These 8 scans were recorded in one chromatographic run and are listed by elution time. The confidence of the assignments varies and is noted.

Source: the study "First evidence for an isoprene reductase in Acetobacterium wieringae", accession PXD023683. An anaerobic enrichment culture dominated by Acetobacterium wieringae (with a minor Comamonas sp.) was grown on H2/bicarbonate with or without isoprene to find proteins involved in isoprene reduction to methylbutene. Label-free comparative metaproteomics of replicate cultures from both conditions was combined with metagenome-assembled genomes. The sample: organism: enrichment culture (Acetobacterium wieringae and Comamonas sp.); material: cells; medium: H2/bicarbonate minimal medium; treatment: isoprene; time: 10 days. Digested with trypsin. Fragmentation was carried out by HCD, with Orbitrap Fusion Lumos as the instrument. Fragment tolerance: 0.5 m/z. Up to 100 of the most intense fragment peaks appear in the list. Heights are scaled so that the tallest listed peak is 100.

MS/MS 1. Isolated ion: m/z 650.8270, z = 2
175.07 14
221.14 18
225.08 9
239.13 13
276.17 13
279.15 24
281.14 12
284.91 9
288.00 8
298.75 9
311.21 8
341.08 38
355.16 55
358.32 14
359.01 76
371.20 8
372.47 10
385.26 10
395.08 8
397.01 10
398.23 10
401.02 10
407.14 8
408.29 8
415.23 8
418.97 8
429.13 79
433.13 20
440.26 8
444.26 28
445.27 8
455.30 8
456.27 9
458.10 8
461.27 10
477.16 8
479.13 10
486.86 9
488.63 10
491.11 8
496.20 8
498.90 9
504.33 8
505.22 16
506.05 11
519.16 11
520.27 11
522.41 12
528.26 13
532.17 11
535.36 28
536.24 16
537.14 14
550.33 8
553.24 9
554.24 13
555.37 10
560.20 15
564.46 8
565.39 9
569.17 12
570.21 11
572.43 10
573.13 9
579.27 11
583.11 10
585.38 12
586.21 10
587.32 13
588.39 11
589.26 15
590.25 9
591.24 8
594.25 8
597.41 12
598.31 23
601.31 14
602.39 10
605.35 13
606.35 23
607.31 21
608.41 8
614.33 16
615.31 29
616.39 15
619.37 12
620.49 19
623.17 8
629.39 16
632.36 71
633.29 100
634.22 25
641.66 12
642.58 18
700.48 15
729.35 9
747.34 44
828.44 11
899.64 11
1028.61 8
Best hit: YVYGADGMRLR
Probability correct: 60%
Could also be: none found
Ion assignments: 175.07 (y1) | 288.00 (y2) | 398.23 (a3) | 444.26 (y3) | 445.27 (y3 isotope) | 455.30 (a4) | 554.24 (b5) | 632.36 (y5) | 747.34 (y6)

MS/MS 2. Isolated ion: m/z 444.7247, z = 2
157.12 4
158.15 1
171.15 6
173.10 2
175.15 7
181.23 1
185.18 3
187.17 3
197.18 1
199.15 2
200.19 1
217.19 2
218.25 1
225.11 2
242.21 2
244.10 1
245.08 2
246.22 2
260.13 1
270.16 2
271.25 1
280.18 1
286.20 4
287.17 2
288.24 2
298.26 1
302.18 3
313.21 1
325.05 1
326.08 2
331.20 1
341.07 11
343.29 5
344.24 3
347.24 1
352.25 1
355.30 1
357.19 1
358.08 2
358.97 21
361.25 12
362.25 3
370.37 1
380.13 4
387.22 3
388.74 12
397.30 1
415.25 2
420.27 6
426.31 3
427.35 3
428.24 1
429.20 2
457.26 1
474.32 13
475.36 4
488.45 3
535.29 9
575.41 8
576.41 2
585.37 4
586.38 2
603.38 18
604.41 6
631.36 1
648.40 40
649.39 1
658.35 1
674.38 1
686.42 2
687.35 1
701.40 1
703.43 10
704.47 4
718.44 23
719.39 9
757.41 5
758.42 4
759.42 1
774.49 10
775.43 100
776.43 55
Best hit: IGDELGER
Probability correct: 98%
Could also be: none found
Theoretical neutral mass: 887.4349 Da
Share of listed intensity explained: 55%
Ion assignments: 157.12 (y1-H2O) | 171.15 (b2) | 175.15 (y1) | 302.18 (y5++) | 343.29 (y3-H2O) | 361.25 (y3) | 362.25 (y3 isotope) | 387.22 (a4) | 415.25 (b4) | 474.32 (y4) | 475.36 (y4 isotope) | 603.38 (y5) | 604.41 (y5 isotope) | 718.44 (y6) | 719.39 (y6 isotope) | 757.41 (y7-H2O) | 775.43 (y7) | 776.43 (y7 isotope)

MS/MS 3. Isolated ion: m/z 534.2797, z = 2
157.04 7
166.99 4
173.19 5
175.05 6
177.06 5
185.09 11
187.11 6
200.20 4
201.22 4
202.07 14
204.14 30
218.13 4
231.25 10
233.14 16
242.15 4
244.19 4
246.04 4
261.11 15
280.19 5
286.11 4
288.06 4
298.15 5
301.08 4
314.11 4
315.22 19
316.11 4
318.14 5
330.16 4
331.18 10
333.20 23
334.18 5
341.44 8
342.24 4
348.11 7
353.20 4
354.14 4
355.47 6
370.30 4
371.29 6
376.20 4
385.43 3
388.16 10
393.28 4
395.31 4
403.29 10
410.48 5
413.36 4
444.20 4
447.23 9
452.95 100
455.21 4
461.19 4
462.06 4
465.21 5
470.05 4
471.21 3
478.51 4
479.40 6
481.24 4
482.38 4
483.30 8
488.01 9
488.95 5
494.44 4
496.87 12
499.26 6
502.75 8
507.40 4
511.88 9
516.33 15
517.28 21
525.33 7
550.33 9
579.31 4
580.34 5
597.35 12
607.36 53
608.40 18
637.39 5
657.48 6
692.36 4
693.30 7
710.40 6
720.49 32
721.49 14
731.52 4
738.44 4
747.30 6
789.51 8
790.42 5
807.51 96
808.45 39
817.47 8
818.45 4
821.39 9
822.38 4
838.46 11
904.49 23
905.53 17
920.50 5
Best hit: YPSLGFVER
Probability correct: 98%
Could also be: none found
Theoretical neutral mass: 1066.5447 Da
Share of listed intensity explained: 47%
Ion assignments: 233.14 (a2) | 261.11 (b2) | 330.16 (b3-H2O) | 331.18 (b3-NH3) | 348.11 (b3) | 403.29 (y3) | 452.95 (y8++) | 461.19 (b4) | 550.33 (y4) | 607.36 (y5) | 608.40 (y5 isotope) | 720.49 (y6) | 721.49 (y6 isotope) | 789.51 (y7-H2O) | 807.51 (y7) | 808.45 (y7 isotope) | 904.49 (y8) | 905.53 (y8 isotope)

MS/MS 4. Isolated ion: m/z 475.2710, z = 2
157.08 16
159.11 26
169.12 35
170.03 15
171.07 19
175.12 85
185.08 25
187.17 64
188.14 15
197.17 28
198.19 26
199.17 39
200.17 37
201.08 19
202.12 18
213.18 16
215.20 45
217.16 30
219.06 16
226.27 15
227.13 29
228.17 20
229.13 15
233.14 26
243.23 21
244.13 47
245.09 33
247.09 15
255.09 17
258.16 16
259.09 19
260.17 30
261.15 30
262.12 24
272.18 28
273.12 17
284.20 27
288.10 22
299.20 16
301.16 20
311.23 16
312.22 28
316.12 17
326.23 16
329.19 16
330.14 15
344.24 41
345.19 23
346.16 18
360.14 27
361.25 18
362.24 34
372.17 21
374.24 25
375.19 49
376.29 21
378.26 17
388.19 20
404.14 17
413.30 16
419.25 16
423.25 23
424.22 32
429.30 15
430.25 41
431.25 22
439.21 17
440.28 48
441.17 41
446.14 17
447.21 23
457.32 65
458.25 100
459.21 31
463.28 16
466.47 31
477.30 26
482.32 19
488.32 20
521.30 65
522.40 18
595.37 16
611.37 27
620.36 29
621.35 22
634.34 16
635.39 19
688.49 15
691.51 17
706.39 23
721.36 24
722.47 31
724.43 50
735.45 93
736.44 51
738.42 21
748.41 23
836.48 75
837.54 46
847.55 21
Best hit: LTDVFNIK
Probability correct: 80%
Could also be: none found
Ion assignments: 187.17 (a2) | 197.17 (b2-H2O) | 215.20 (b2) | 260.17 (y2) | 312.22 (b3-H2O) | 374.24 (y3) | 429.30 (b4) | 466.47 (precursor-H2O++) | 521.30 (y4) | 522.40 (y4 isotope) | 620.36 (y5) | 735.45 (y6) | 736.44 (y6 isotope) | 836.48 (y7) | 837.54 (y7 isotope)

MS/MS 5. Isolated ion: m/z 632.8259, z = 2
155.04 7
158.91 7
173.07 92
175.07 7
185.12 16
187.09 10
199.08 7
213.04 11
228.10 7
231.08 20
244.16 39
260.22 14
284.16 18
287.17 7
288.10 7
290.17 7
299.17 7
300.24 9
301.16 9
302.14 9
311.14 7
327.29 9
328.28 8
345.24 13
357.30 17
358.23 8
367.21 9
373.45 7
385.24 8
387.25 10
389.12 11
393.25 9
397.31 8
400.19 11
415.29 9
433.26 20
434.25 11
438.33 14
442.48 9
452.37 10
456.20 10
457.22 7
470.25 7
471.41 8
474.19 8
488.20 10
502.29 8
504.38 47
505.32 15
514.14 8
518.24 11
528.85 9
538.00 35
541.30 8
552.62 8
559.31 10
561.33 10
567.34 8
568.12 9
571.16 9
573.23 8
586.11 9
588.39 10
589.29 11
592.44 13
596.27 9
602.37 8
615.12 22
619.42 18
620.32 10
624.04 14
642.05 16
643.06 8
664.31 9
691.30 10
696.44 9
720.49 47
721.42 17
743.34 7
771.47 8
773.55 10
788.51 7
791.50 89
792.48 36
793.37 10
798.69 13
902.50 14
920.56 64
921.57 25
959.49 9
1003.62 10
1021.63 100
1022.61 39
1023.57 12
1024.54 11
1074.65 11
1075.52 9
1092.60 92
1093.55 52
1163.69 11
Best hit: unassigned

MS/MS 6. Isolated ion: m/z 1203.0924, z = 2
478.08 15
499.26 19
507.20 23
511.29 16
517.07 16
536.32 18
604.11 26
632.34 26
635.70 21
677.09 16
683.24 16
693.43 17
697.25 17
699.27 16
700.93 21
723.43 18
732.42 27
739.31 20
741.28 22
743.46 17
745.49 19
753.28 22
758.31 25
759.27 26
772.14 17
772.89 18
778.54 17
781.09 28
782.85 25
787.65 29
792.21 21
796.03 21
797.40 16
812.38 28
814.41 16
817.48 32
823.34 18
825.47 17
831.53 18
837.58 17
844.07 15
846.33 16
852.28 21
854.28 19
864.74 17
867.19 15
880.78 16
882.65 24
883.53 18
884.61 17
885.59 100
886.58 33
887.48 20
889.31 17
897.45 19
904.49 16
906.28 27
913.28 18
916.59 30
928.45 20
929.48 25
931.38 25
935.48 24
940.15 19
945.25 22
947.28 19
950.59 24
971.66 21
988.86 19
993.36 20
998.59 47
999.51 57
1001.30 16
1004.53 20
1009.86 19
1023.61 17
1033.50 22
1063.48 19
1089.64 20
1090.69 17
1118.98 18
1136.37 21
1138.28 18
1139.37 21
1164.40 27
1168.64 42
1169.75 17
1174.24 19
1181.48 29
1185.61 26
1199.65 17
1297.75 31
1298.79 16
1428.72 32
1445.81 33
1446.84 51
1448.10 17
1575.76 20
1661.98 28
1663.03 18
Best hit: LMSGAGPESFMEGILPINDAVEK
Probability correct: 60%
Could also be: none found
Ion assignments: 499.26 (b6-H2O) | 743.46 (b8) | 812.38 (b9-H2O) | 885.59 (y8) | 886.58 (y8 isotope) | 945.25 (y17++) | 998.59 (y9) | 1168.64 (y11) | 1169.75 (y11 isotope) | 1297.75 (y12) | 1298.79 (y12 isotope) | 1428.72 (y13) | 1575.76 (y14)

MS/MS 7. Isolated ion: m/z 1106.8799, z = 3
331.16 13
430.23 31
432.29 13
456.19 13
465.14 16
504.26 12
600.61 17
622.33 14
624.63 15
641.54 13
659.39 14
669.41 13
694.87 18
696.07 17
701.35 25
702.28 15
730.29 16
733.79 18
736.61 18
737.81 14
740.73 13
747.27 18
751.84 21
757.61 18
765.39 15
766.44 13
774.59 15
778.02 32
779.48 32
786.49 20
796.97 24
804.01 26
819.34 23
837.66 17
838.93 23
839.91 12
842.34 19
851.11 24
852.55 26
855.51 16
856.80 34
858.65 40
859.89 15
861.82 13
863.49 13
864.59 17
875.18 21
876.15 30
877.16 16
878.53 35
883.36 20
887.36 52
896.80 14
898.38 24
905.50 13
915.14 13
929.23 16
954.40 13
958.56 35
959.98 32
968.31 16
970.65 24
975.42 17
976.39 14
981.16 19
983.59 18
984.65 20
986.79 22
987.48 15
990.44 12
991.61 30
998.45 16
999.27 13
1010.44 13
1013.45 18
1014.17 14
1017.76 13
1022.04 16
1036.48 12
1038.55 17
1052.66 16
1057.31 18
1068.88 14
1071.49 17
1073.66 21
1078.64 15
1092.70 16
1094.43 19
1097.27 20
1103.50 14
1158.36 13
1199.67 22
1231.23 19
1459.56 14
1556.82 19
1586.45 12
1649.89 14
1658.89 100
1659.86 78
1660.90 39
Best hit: no reliable match

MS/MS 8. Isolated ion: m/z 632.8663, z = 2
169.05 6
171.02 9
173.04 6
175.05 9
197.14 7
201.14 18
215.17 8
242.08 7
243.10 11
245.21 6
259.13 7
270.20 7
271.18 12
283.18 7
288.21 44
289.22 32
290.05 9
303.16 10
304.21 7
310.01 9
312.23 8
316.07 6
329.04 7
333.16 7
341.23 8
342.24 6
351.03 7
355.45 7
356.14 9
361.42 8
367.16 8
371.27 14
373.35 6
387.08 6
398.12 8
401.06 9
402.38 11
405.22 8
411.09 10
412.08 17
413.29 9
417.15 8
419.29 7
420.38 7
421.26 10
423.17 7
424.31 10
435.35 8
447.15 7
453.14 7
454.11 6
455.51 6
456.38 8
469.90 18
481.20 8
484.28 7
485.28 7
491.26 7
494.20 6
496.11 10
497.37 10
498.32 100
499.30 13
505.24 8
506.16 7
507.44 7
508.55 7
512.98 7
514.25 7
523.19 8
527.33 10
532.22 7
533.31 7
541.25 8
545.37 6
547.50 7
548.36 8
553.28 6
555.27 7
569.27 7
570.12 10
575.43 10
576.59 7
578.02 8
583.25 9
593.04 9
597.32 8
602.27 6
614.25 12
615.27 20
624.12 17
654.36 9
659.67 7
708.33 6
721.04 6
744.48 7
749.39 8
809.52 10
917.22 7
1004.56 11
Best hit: IKVASAAKEGYK
Probability correct: 80%
Could also be: none found
Ion assignments: 242.08 (b2) | 310.01 (y2) | 367.16 (y3) | 412.08 (b4) | 481.20 (b5-H2O) | 496.11 (y4) | 570.12 (b6) | 624.12 (y5)